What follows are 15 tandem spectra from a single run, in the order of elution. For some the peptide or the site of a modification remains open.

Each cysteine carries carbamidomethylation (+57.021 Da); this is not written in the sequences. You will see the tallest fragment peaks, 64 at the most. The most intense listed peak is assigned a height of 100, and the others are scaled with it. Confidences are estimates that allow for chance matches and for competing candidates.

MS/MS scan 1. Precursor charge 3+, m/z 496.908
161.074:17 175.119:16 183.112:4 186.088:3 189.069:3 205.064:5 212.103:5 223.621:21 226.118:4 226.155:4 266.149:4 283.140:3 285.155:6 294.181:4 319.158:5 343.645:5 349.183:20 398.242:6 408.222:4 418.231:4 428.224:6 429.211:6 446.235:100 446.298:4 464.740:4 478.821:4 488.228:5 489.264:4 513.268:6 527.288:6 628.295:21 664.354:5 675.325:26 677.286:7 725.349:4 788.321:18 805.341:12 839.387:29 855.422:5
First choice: no confident match

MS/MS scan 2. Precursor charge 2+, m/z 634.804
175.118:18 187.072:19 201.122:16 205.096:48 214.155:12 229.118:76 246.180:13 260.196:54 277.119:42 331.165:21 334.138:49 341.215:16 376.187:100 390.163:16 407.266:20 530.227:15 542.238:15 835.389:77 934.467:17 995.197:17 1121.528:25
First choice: unidentified

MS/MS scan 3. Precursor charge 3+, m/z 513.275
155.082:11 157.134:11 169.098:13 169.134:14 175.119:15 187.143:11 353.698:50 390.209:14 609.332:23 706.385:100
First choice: none found

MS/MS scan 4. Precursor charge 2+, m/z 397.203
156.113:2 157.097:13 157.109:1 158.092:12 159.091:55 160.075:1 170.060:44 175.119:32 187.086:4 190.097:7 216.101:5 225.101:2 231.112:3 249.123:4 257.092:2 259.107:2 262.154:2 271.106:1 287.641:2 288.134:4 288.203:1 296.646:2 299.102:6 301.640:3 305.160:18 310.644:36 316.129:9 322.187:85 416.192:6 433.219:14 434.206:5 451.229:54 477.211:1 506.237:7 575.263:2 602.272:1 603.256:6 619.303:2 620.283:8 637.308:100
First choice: no reliable match

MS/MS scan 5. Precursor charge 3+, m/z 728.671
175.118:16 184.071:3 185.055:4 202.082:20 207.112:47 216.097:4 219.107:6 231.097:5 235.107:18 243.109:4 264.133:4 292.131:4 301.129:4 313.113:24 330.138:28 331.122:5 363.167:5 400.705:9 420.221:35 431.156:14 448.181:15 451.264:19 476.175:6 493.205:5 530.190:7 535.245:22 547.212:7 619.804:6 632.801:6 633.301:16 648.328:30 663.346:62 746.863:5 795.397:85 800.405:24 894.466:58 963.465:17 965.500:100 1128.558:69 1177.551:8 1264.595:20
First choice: none found
Some peaks fit a peptide that may have been co-isolated: SNQYAVFIDSTGR [z=2] - y1 175.12, b2 202.08, b3 330.14, y4 420.22, b4 493.21, y5 535.25, y6 648.33, y7 795.40, y8 894.47, y9 965.50

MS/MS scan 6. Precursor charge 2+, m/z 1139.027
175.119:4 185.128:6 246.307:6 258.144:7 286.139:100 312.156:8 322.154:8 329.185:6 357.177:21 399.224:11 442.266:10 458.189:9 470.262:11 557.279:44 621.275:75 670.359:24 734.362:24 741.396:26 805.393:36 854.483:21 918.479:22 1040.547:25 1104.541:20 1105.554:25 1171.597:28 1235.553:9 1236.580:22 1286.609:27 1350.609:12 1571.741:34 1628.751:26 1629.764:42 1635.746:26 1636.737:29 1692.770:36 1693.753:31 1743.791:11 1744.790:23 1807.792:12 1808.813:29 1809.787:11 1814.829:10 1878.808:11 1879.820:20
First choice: GDILADGPSTDMGELALGQNM[+15.9949]R
Reliability: 0.99
Elemental formula: C92H153N27O36S2; Share of listed intensity explained: 75%
Fragment matches: y1 175.12, internal LA 185.13, a3 258.14, b3 286.14, y2 322.15, internal LADG 357.18, b4 399.22, a5 442.27, b5 470.26, y5-CH4SO 557.28, y5 621.28, y6-CH4SO 670.36, y6 734.36, y7-CH4SO 741.40, y7 805.39, y8-CH4SO 854.48, y8 918.48, y10-CH4SO 1040.55, y10 1104.54, y12-CH4SO 1286.61, y12 1350.61, y15-CH4SO 1571.74, y15 1635.75, y15 iso1 1636.74, y16 1692.77, y17-CH4SO 1743.79, y17-CH4SO iso1 1744.79, y17 1807.79, y18-CH4SO 1814.83, y18 1878.81, y18 iso1 1879.82

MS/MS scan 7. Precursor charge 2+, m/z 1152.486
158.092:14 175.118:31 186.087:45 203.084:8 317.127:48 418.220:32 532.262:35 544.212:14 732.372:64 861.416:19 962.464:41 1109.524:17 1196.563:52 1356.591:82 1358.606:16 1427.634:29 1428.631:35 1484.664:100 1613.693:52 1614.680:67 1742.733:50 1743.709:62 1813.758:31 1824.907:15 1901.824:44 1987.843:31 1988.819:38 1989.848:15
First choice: NAMSSAEEGACSFTESLNGWR
Reliability: 0.99
Elemental formula: C94H142N28O36S2; Share of listed intensity explained: 76%
Fragment matches: a2 158.09, y1 175.12, b2 186.09, internal AM 203.08, b3 317.13, y3 418.22, y4 532.26, b6-H2O 544.21, y6 732.37, y7 861.42, y8 962.46, y9 1109.52, y10 1196.56, y11 1356.59, y12 1427.63, y12 iso1 1428.63, y13 1484.66, y14 1613.69, y15 1742.73, y16 1813.76, y18 1987.84

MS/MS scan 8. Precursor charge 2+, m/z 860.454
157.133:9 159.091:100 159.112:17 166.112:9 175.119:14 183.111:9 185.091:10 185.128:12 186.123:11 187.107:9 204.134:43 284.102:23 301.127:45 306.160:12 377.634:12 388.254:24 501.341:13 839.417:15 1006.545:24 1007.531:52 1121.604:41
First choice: SVWNLNYQDVIAIGK
Reliability: 0.90
Elemental formula: C79H122N20O23; Share of listed intensity explained: 61%
Fragment matches: internal IA-CO 157.13, immonium W 159.09, a2 159.11, internal IA 185.13, y2-H2O 186.12, b2 187.11, y2 204.13, internal WN 301.13, y4 388.25, y5 501.34, y9 1006.55

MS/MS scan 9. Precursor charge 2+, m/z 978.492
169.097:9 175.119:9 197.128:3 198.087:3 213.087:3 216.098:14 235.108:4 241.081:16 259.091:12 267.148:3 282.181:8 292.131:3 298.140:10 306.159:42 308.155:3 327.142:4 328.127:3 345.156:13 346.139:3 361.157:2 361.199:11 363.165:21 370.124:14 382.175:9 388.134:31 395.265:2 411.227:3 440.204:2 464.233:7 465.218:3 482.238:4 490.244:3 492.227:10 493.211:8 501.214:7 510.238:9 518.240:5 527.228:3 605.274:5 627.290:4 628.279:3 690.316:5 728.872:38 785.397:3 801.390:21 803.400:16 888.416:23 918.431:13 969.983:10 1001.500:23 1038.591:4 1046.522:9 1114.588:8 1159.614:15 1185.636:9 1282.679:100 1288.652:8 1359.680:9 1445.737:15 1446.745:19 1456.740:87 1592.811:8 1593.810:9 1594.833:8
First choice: not identified
Some peaks fit a peptide that may have been co-isolated: QSFFYPALLSPVSPDMR [z=2] - y1 175.12, b2 216.10, y2 306.16, b3 363.17, b4 510.24, y4 518.24, y5 605.27, y7 801.39, y10 1114.59, y11 1185.64, y12 1282.68, y13 1445.74, y14 1592.81

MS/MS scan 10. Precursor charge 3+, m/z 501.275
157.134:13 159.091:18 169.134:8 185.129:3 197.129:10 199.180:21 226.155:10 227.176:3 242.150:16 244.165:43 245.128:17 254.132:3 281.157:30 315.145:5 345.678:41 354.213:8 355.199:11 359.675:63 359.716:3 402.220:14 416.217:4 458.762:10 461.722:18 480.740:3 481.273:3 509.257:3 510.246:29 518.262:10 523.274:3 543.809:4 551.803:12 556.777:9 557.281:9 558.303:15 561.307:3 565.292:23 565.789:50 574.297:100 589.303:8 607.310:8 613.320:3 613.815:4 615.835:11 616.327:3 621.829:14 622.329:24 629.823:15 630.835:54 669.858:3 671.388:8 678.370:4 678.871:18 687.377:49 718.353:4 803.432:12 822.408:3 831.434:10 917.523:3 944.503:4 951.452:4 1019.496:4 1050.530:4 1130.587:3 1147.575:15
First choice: unassigned

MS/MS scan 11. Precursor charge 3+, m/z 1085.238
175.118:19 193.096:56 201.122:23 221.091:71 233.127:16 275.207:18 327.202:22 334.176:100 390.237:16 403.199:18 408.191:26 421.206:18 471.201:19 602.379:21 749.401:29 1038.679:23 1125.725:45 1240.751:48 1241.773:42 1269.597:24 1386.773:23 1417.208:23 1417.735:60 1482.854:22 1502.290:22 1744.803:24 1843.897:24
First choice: GYLSPYFVNKPDTM[+15.9949]AAELDSPLLLLVDKK
Reliability: 0.90
Elemental formula: C150H237N33O45S; Share of listed intensity explained: 59%
Fragment matches: a2 193.10, internal LS 201.12, b2 221.09, y2 275.21, b3 334.18, y3 390.24, b4-H2O 403.20, internal PYF 408.19, b4 421.21, y5 602.38, y9 1038.68, y10 1125.73, y11 1240.75, y13 1482.85

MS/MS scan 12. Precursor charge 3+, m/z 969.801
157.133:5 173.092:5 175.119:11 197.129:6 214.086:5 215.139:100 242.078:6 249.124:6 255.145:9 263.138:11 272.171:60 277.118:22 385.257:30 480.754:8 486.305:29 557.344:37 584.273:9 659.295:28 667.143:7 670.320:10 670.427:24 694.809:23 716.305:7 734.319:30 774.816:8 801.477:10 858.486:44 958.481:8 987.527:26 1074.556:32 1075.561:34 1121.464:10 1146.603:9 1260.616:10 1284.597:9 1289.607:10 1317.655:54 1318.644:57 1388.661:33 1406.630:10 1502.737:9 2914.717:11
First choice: FM[+15.9949]GPEGVGNSEITAIAGDASEGMLATLPR
Reliability: 0.99
Elemental formula: C123H199N33O44S2; Share of listed intensity explained: 72%
Fragment matches: internal TA 173.09, y1 175.12, internal IT-H2O 197.13, internal IT 215.14, y2-NH3 255.15, y2 272.17, y3 385.26, y4 486.31, y5 557.34, b7-CH4SO 670.32, y6 670.43, b7-H2O 716.31, b7 734.32, y7 801.48, y8 858.49, y19++ 958.48, y9 987.53, y10 1074.56, y10 iso1 1075.56, b11 1121.46, y12 1260.62, y13 1317.66, y14 1388.66, b14 1406.63

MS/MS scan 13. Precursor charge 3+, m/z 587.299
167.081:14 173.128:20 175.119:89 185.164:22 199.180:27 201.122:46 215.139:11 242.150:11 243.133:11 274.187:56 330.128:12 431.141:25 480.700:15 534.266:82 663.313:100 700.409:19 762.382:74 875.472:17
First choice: no peptide assigned

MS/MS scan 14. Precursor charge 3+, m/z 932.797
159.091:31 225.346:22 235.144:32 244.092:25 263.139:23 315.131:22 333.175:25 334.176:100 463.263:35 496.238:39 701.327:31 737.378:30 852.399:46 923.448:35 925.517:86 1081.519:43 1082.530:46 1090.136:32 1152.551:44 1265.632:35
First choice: unassigned
Some peaks fit a peptide that may have been co-isolated: VYAVISDLGASGAYYIASAADQIYADK [z=3] - b2 263.14, y3 333.18, b3 334.18, y4 496.24, y6 737.38, y8 923.45, y10 1081.52, y11 1152.55, y12 1265.63

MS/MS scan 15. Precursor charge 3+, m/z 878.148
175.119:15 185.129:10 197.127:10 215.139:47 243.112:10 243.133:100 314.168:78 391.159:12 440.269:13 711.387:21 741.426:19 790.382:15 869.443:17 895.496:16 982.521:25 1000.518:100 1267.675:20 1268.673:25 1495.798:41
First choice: IEALELQNLLEVAEATAIAAEHRK
Reliability: 0.90
Elemental formula: C115H194N32O38; Share of listed intensity explained: 67%
Fragment matches: internal AL 185.13, a2 215.14, b2 243.13, b3 314.17, y3 440.27, y6 711.39, y8 895.50, y18++ 982.52, y12 1267.68, y12 iso1 1268.67, y14 1495.80

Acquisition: The sample comes from Pseudomonas aeruginosa PAO1. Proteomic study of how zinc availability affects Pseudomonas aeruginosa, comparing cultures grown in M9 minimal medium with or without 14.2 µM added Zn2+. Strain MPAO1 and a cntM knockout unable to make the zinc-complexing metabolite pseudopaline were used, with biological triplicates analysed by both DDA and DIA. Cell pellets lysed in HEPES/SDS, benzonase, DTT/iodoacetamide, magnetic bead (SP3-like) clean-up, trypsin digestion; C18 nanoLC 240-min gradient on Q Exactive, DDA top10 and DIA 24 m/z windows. Conditions of this sample: material: cells; medium: M9 minimal medium; time: 16 h (mid-log phase). Proteins were digested with trypsin. Note that the instrument was Q Exactive.